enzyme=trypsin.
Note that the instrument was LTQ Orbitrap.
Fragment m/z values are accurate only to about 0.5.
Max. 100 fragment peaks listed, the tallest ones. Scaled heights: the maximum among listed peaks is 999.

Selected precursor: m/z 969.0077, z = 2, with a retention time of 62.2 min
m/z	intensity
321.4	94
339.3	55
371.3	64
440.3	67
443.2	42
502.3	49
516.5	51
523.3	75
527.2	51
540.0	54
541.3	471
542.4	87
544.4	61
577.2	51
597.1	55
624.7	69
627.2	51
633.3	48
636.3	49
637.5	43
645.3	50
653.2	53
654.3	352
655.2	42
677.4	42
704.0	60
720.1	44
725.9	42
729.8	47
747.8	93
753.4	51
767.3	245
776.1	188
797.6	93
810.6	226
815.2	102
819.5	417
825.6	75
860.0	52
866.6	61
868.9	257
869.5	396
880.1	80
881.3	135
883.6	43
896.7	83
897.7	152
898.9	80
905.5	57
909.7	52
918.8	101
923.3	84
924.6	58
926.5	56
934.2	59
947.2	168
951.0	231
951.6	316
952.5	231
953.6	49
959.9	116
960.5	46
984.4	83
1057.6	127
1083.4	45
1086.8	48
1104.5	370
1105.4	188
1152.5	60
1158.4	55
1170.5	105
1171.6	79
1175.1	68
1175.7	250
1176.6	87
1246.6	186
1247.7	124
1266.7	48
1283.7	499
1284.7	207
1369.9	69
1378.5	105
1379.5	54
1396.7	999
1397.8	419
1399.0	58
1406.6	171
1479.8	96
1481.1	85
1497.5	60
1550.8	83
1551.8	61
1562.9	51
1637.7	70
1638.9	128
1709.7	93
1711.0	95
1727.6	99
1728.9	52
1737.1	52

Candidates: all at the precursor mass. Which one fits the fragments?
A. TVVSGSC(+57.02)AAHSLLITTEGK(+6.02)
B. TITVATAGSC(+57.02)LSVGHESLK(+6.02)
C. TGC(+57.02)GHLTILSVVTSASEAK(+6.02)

Final answer: A, TVVSGSC(+57.02)AAHSLLITTEGK(+6.02). Matched b and y fragment ions: 25 for A, 2 for B and 6 for C.

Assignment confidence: 99%
Peak labels:
339.3  y3
440.3  y4
541.3  y5
654.3  y6
767.3  y7
1104.5  y10
1175.7  y11
1246.6  y12
1406.6  y13
704.0  y13 2+
747.8  y14 2+
1550.8  y15
776.1  y15 2+
1637.7  y16
819.5  y16 2+
868.9  y17 2+
918.8  y18 2+
1057.6  b11
1170.5  b12
1283.7  b13
1396.7  b14
1497.5  b15
1727.6  b17
523.3  y5-H2O
636.3  y6-H2O
815.2  b9-H2O
1152.5  b12-H2O
1378.5  b14-H2O
1479.8  b15-H2O
1709.7  b17-H2O
959.9  precursor-H2O 2+
542.4  y5 isotope
655.2  y6 isotope
1105.4  y10 isotope
1171.6  b12 isotope
1176.6  y11 isotope
1247.7  y12 isotope
1284.7  b13 isotope
1379.5  b14-H2O isotope
1397.8  b14 isotope
1551.8  y15 isotope